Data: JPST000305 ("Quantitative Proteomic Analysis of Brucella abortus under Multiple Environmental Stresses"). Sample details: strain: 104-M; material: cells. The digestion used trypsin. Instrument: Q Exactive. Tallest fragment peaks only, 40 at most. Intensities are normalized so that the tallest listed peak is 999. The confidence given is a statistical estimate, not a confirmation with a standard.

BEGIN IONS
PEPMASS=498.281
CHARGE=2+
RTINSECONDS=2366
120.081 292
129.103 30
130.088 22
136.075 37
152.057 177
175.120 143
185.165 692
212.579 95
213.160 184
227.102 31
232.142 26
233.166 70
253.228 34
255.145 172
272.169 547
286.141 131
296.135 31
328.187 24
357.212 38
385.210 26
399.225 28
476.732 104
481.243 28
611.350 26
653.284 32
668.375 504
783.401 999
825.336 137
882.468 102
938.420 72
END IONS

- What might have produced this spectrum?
  LVDGLPEPR
Assignment confidence: near certain

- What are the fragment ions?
  175.120 y1+, 185.165 a2+, 213.160 b2+, 227.102 internal-PE, 255.145 y2-NH3+, 272.169 y2+, 286.141 internal-DGL, 328.187 b3+, 357.212 a4+, 385.210 b4+, 481.243 y4-NH3+, 611.350 y5+, 668.375 y6+, 783.401 y7+, 882.468 y8+

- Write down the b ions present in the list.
  b2, b3 and b4.